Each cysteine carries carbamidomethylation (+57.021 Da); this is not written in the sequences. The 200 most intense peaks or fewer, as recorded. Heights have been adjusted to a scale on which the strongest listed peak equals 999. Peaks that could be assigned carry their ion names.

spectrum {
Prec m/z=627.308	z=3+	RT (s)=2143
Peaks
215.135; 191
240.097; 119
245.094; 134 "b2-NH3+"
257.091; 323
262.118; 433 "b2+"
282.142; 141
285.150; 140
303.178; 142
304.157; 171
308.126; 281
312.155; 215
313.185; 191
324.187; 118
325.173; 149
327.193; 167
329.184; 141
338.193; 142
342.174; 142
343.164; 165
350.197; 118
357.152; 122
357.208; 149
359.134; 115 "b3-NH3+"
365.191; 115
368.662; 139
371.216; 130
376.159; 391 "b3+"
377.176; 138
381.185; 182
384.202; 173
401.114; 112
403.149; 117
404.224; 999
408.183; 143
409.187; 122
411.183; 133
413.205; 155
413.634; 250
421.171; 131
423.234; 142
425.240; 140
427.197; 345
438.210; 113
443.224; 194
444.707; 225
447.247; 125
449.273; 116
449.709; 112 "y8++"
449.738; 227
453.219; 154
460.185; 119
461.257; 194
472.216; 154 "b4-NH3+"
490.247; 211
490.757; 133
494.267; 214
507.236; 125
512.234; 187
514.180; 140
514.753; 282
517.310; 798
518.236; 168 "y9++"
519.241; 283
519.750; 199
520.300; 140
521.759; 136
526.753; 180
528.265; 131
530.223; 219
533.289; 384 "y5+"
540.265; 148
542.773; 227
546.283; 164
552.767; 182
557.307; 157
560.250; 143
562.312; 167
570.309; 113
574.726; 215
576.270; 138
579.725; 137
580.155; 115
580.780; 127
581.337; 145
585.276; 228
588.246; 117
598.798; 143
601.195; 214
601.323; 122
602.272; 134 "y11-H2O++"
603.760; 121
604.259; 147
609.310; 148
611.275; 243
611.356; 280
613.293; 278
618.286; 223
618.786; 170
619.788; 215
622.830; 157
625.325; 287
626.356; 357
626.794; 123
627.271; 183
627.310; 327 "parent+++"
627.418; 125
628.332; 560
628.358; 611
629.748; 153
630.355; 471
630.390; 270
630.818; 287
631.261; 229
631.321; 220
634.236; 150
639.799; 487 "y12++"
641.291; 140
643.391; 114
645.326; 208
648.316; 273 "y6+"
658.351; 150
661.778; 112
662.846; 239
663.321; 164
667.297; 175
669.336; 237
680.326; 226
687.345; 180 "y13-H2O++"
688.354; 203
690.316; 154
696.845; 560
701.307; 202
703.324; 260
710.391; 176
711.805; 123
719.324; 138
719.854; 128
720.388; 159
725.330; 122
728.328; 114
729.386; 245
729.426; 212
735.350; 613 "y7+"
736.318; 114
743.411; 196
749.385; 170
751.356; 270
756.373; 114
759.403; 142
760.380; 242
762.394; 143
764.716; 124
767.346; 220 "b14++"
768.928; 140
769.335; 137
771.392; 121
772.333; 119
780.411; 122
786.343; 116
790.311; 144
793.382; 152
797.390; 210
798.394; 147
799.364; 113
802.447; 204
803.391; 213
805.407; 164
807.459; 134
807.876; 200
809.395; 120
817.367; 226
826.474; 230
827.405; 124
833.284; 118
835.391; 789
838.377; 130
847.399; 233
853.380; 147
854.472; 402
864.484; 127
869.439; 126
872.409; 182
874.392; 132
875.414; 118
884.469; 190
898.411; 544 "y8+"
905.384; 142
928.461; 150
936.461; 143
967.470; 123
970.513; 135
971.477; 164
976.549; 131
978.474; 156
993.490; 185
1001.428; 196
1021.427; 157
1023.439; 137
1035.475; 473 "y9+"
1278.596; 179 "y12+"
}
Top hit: FNNLIGSVHYSDGETVK [confident]
PTMs: none; Calculated mass: 1878.9112 Da; Explained intensity: 13%; Backbone bonds with an ion: 9 of 16; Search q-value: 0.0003; Neutral mass: 1878.902 Da

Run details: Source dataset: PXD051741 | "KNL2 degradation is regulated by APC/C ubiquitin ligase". The sample is from Arabidopsis thaliana. Recorded for this sample: extract: IgG bead affinity purification, in-gel tryptic digest. Enzymatic digestion was performed using trypsin. The spectra were recorded on maXis.